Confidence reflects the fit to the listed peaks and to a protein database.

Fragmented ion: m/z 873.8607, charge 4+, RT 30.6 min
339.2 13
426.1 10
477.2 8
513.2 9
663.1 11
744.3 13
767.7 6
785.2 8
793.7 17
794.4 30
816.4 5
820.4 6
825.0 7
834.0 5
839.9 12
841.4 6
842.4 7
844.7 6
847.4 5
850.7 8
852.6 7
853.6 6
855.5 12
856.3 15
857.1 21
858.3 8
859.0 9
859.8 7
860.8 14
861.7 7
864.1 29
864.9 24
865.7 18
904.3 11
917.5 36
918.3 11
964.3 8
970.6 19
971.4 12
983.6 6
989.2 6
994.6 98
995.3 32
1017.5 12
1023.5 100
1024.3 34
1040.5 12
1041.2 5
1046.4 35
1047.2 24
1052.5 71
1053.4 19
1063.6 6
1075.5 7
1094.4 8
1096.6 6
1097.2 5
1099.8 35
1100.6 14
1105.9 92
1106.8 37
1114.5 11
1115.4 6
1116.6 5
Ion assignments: none
Rank 1: no peptide assigned

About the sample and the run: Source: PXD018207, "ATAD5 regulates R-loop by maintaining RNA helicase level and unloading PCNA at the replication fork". Species of origin: Homo sapiens. HEK293T nuclear extracts, Strep-Tactin pull-down of Strep-tagII-ATAD5, desthiobiotin elution, SDS-PAGE, in-gel trypsin digestion; EASY-nLC 1200 with PepMap C18 column, Orbitrap Fusion Lumos MS/MS. Conditions of this sample: strain: HEK293T; material: nuclear extract; extract: Strep-Tactin pull-down. Peptides were produced with trypsin as the protease. Fragmentation: CID; instrument: Orbitrap Fusion Lumos. Expect fragment mass errors of up to 0.5 m/z.